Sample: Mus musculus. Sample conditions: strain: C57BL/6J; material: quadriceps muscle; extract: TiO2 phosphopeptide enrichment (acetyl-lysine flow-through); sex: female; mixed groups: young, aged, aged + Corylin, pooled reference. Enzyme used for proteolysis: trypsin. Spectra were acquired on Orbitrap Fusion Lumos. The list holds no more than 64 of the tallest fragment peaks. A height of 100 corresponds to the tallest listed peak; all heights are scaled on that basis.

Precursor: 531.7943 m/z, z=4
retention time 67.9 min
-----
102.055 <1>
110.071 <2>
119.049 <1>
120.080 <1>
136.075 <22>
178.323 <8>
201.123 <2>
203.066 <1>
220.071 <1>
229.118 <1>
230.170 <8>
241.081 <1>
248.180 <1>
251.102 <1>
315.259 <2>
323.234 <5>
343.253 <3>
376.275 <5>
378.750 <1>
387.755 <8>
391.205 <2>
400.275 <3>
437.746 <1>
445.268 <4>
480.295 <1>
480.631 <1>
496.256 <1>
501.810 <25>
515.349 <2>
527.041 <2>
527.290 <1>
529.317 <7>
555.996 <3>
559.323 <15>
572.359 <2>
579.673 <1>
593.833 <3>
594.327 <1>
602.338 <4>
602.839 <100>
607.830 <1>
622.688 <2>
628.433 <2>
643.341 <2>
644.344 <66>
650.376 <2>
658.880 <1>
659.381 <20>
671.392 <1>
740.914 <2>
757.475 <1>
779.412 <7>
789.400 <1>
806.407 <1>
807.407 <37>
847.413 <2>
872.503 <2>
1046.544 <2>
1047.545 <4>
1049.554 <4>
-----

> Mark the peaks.
102.06 imm. E
136.08 imm. Y
201.12 int(IS)
203.07 int(SD)
229.12 int(DL)
230.17 intact tag
315.26 a1
323.23 y3++
343.25 b1
376.28 y1
387.76 y4++
400.28 b2
445.27 y5++
501.81 y6++
515.35 y2-NH3
527.29 p-H2O++++
529.32 b3
559.32 y7++
593.83 y8-H2O++
594.33 y8-NH3++
602.84 y8++
628.43 y3-NH3
644.34 b4
650.38 y9-H2O++
659.38 y9++
740.91 y10++
757.48 y4-NH3
779.41 a5
789.40 b5-H2O
807.41 b5
872.50 y5-NH3

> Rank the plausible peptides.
{"[TMT6plex]-IGEDYISDLDQ[Deamidated]LRK[TMT6plex]": "firm"}

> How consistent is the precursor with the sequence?
The m/z should be 531.7952 in theory, so the error is -1.6 ppm.

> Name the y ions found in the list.
y1, y3, y4, y5, y6, y7, y8, y9 and y10.